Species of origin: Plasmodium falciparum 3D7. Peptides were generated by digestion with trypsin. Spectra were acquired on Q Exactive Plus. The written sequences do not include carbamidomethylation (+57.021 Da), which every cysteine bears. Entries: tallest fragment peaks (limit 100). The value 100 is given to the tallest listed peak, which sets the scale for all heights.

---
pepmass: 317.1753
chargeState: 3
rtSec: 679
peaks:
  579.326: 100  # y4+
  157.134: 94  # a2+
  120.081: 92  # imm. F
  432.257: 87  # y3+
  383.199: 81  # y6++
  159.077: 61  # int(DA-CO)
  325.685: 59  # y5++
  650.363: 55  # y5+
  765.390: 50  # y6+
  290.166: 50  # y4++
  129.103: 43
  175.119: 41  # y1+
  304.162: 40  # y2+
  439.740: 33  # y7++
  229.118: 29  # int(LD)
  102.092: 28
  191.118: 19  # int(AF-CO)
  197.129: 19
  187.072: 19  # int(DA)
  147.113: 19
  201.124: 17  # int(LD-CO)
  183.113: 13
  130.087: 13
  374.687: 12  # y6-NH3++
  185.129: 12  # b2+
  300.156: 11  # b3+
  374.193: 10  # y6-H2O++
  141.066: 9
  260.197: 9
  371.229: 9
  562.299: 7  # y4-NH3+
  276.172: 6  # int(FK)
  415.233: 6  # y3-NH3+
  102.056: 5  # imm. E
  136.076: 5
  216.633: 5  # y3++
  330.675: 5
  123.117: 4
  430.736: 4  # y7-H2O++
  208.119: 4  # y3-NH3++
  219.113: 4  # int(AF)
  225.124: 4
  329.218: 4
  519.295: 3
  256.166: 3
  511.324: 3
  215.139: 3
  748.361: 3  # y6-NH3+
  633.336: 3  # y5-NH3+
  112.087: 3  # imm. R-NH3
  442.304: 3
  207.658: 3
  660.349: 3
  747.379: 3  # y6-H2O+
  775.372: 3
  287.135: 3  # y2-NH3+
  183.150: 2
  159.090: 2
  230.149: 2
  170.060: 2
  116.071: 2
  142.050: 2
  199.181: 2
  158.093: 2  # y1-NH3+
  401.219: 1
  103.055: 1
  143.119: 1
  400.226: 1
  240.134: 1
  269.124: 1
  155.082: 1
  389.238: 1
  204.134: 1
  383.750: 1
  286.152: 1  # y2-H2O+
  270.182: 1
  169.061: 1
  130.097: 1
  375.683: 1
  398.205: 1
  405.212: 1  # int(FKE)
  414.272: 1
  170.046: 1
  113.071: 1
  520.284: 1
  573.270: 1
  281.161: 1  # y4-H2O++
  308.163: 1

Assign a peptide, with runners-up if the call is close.
ALDAFKER, 99%